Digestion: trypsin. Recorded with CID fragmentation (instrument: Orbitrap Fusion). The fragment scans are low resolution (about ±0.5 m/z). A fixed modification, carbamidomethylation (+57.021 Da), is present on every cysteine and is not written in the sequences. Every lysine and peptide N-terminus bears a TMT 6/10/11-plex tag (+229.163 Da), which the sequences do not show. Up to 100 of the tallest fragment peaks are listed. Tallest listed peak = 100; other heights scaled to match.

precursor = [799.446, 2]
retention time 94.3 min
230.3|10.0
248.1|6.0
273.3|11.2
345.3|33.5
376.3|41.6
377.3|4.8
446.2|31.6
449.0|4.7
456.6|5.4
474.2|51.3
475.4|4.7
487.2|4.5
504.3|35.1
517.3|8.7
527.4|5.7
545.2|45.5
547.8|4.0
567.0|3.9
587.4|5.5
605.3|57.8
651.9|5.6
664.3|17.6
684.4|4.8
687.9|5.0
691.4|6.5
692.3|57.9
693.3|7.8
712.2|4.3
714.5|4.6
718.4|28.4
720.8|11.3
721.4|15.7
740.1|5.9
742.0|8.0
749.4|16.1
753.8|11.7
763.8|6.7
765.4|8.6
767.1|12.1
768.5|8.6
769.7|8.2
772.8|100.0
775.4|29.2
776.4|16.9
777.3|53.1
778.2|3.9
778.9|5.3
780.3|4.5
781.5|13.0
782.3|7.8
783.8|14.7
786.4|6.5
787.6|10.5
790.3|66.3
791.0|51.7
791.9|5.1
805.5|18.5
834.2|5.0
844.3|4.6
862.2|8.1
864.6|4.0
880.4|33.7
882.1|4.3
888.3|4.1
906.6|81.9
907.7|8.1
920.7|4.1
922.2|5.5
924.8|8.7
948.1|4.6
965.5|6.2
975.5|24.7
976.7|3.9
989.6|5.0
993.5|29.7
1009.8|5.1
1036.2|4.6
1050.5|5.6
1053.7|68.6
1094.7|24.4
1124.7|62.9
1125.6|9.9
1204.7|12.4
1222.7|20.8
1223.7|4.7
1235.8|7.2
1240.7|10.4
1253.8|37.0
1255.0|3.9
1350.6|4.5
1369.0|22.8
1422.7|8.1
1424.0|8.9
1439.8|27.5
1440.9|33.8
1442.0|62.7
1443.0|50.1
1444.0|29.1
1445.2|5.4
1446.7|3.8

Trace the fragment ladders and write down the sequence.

A neutral mass of 1596.877 Da follows from the precursor at m/z 799.446 with charge 2+.

y-ion series, C-terminus onward, starting at 19.018 (water plus a proton):
y1 376.3: +357.3 = K(+229.16)
y2 504.3: +128.0 = Q
y3 605.3: +101.0 = T
y4 718.4: +113.1 = L/I
y5 805.5: +87.1 = S
y6 906.6: +101.1 = T
y7 1053.7: +147.1 = F
y8 1124.7: +71.0 = A
y9 1253.8: +129.1 = E
Interval from the last y ion to the full peptide (MH+): 344.1 = D with the terminal +229.16

Here is the b series, read from the N-terminus and starting from a proton (1.007):
b1 345.3: +344.3 = D with the terminal +229.16
b2 474.2: +128.9 = E
b3 545.2: +71.0 = A
b4 692.3: +147.1 = F
b6 880.4: +188.1 = perhaps G + M, or S + T (order unknown)
b7 993.5: +113.1 = L/I
b8 1094.7: +101.2 = T
b9 1222.7: +128.0 = Q
The whole peptide (MH+ - H2O) lies 357.2 above the last b ion, matching K(+229.16)

The matched peptide is DEAFTSLTQK, calculated mass 1596.876 Da. The ladders do not distinguish L from I.

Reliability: 0.99
Explained peaks: 906.6 [y(6)+], 1053.7 [y(7)+], 790.3 [prec-H2O++], 1124.7 [y(8)+], 692.3 [b(4)+], 605.3 [y(3)+], 474.2 [b(2)+], 545.2 [b(3)+], 376.3 [y(1)+], 1253.8 [y(9)+], 504.3 [y(2)+], 880.4 [b(6)+], 345.3 [b(1)+], 446.2 [a(2)+], 993.5 [b(7)+], 775.4 [b(5)-H2O+], 718.4 [y(4)+], 975.5 [b(7)-H2O+], 1094.7 [b(8)+], 1222.7 [b(9)+], 805.5 [y(5)+], 664.3 [a(4)+], 776.4 [b(5)-H2O+ M+1], 1204.7 [b(9)-H2O+], 1125.6 [y(8)+ M+1], 517.3 [a(3)+], 765.4 [a(5)+], 907.7 [y(6)+ M+1], 693.3 [b(4)+ M+1], 1235.8 [y(9)-H2O+], 965.5 [a(7)+], 587.4 [y(3)-H2O+], 377.3 [y(1)+ M+1], 475.4 [b(2)+ M+1], 1223.7 [b(9)+ M+1], 487.2 [y(2)-NH3+], 1255.0 [y(9)+ M+1]